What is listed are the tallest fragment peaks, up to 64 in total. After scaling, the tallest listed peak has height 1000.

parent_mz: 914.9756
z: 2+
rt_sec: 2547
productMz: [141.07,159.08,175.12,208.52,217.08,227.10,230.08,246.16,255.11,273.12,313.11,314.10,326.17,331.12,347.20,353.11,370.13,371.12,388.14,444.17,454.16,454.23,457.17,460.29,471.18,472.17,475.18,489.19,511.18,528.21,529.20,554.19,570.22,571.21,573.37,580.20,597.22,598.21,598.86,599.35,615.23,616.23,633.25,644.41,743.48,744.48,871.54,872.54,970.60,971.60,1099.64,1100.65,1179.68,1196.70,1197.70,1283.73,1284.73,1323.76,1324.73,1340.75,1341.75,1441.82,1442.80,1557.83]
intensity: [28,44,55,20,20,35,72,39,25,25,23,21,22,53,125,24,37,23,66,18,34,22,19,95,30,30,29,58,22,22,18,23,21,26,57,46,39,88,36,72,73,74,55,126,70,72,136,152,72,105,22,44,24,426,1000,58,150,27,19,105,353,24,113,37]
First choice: GTNDTGSPEVQVALLTAR [near certain]
Modified residues: none; Chemical formula: C76H129N23O29; Theoretical neutral mass: 1827.9327 Da; Error: +2.2 ppm; Cleavages seen: 16 of 17; Measured neutral mass: 1827.937 Da; Order not fixed by the main ion series: G1-T2
Explained peaks:
m/z 141.07: b(2)-H2O
m/z 159.08: b(2)
m/z 175.12: y(1)
m/z 217.08: int. DT
m/z 227.10: int. PE
m/z 230.08: int. ND
m/z 246.16: y(2)
m/z 255.11: b(3)-H2O
m/z 273.12: b(3)
m/z 313.11: int. TND-H2O
m/z 326.17: int. PEV
m/z 331.12: int. TND
m/z 347.20: y(3)
m/z 370.13: b(4)-H2O
m/z 371.12: b(4)-NH3
m/z 388.14: b(4)
m/z 454.23: int. PEVQ
m/z 460.29: y(4)
m/z 471.18: b(5)-H2O
m/z 472.17: b(5)-NH3
m/z 489.19: b(5)
m/z 528.21: b(6)-H2O
m/z 573.37: y(5)
m/z 598.86: y(11) 2+
m/z 615.23: b(7)-H2O
m/z 633.25: b(7)
m/z 644.41: y(6)
m/z 743.48: y(7)
m/z 871.54: y(8)
m/z 872.54: y(8) isotope
m/z 970.60: y(9)
m/z 1099.64: y(10)
m/z 1179.68: y(11)-NH3
m/z 1196.70: y(11)
m/z 1283.73: y(12)
m/z 1340.75: y(13)

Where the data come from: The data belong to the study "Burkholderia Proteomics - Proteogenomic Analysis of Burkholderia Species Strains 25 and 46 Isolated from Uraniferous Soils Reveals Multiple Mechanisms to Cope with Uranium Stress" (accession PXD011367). The sample derives from Burkholderia sp. H5.7(2011). Conditions of this sample: strain: SRS-46; genome: SAMN08567954; material: cells; treatment: untreated (no uranium); dose: 0 µM uranium; time: 1 day; medium: 4 M medium with 0.04% yeast extract. The proteins were cleaved with trypsin. Data acquired on Q Exactive.